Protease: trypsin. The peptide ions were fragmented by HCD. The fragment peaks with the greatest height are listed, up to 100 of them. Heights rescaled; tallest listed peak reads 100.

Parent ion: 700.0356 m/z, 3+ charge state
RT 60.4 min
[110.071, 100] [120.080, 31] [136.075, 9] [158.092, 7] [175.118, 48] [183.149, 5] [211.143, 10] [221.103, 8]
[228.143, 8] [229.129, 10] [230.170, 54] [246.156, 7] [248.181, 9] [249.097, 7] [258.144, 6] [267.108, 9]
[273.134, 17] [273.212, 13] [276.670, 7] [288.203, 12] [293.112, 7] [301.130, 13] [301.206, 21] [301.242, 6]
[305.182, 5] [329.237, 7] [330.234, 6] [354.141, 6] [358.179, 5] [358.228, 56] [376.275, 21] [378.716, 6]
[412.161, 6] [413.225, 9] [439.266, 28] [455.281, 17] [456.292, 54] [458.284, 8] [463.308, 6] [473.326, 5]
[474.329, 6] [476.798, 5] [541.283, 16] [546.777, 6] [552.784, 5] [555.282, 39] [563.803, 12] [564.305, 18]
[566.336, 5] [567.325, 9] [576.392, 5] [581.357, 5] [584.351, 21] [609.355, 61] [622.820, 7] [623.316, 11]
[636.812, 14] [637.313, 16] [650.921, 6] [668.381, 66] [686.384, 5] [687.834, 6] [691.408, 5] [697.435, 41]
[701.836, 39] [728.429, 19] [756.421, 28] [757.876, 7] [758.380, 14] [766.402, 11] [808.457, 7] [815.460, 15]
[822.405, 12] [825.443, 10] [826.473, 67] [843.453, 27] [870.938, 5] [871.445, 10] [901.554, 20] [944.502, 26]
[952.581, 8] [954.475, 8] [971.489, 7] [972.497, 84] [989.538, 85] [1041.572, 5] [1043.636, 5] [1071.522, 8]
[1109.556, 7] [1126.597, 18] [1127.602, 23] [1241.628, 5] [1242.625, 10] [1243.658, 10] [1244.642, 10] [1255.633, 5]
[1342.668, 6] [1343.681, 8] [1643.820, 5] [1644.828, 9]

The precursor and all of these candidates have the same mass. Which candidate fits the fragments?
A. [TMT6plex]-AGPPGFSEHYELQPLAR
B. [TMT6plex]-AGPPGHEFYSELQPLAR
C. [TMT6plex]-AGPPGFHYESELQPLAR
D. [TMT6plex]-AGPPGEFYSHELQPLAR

Answer: A

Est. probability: 0.99
Annotation:
110.071	Imm-H
120.080	Imm-F
136.075	Imm-Y
158.092	y_1-NH3+
175.118	y_1+
183.149	internal-PL-CO
211.143	internal-PL
228.143	y_2-H2O+
229.129	y_2-NH3+
230.170	whole tag
246.156	y_2+
249.097	internal-EH-H2O
267.108	internal-EH
273.134	internal-HY-CO
273.212	a_1+
293.112	internal-YE
301.130	internal-HY
301.206	b_1+
330.234	a_2+
354.141	internal-SEH
358.228	b_2+
439.266	y_4-NH3+
455.281	b_3+
456.292	y_4+
555.282	b_9++
563.803	y_9++
567.325	y_5-NH3+
581.357	a_5+
584.351	y_5+
609.355	b_5+
636.812	b_10++
637.313	b_10++ isotope
697.435	y_6+
728.429	a_6+
756.421	b_6+
757.876	b_12++
815.460	a_7+
822.405	y_14++
825.443	b_7-H2O+
826.473	y_7+
843.453	b_7+
870.938	y_15++
871.445	y_15++ isotope
944.502	a_8+
972.497	b_8+
989.538	y_8+
1109.556	b_9+
1126.597	y_9+
1127.602	y_9+ isotope
1255.633	y_10+
1342.668	y_11+
1343.681	y_11+ isotope
1643.820	y_14+
1644.828	y_14+ isotope